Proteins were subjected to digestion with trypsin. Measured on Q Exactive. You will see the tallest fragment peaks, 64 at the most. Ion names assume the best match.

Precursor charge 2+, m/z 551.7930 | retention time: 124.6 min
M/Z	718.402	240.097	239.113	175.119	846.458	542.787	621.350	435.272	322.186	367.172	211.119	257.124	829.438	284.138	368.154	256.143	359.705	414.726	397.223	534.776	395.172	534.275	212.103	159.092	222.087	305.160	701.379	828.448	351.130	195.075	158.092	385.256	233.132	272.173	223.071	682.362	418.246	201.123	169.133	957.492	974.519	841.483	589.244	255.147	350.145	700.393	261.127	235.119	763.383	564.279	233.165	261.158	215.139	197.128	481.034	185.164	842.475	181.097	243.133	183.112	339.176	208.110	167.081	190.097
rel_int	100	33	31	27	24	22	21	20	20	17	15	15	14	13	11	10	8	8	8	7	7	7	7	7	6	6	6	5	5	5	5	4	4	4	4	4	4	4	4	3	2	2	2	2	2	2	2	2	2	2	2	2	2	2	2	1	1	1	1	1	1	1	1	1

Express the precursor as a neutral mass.
It comes to 1101.571 Da, via (m/z − 1.00728) × 2.

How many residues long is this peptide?
8 residues long.

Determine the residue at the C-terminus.
Arginine (R).

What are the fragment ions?
y1 = 175.119 | y2 = 322.186 | y3 = 435.272 | y4 = 621.350 | y5 = 718.402 | y5 2+ = 359.705 | y6 = 846.458 | y7 = 974.519 | b2 = 257.124 | y1-NH3 = 158.092 | y2-NH3 = 305.160 | y3-NH3 = 418.246 | y5-NH3 = 701.379 | y6-NH3 = 829.438 | y7-NH3 = 957.492 | b2-H2O = 239.113 | b2-NH3 = 240.097 | b3-H2O = 367.172 | b3-NH3 = 368.154 | b6-H2O = 763.383 | parent-H2O 2+ = 542.787 | internal-LF-CO = 233.165 | internal-PW-CO = 256.143 | internal-LF = 261.158 | internal-PW = 284.138 | internal-PWL = 397.223 | immonium W = 159.092

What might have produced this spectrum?
QQQPWLFR (prob. 99%)

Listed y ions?
y1, y2, y3, y4, y5, y6 and y7.